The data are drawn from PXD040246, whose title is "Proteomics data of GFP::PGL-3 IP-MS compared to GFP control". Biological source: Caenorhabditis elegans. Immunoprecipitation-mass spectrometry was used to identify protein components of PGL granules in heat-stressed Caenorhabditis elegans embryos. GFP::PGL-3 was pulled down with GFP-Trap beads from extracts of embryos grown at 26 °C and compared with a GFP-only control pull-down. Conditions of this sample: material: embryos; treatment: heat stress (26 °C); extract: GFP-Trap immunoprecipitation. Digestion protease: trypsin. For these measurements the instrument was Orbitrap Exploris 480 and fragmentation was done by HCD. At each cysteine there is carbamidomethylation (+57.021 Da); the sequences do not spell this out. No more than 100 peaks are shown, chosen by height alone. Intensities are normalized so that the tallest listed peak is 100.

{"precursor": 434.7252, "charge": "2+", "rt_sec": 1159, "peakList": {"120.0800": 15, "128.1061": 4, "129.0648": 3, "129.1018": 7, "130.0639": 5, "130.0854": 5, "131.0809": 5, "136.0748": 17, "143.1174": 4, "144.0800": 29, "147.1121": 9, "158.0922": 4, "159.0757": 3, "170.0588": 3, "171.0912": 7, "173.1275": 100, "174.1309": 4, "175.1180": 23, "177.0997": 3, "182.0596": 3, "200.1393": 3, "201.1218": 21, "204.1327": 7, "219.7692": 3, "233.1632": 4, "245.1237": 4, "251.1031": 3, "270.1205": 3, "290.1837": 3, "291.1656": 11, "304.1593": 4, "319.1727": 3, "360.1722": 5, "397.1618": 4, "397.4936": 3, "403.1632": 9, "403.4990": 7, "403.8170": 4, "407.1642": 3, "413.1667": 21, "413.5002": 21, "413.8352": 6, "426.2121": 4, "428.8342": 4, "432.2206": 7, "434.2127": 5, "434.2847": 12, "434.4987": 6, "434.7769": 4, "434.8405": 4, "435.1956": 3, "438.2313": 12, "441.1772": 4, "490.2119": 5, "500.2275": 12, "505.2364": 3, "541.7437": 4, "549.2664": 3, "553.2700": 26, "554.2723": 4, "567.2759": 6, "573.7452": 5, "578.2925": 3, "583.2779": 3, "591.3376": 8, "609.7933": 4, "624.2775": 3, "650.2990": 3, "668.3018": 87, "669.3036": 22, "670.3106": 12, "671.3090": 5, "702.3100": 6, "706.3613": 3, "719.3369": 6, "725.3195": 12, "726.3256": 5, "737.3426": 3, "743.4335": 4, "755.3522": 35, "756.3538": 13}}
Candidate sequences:
  LSTEFSGK (0.99)
Chemical formula: C38H61N9O14; Monoisotopic mass: 867.4338 Da; Error: +2.4 ppm; Matched intensity: 33%; Species: Caenorhabditis elegans; Observed mass: 867.436 Da
Annotation: 147.1121 y1; 204.1327 y2; 291.1656 y3; 438.2313 y4; 567.2759 y5; 755.3522 y7; 201.1218 b2; 129.1018 y1-H2O; 130.0854 y1-NH3; 549.2664 y5-H2O; 737.3426 y7-H2O; 173.1275 a2; 426.2121 precursor-NH3^2+; 120.0800 imm. F; 174.1309 a2 M+1; 756.3538 y7 M+1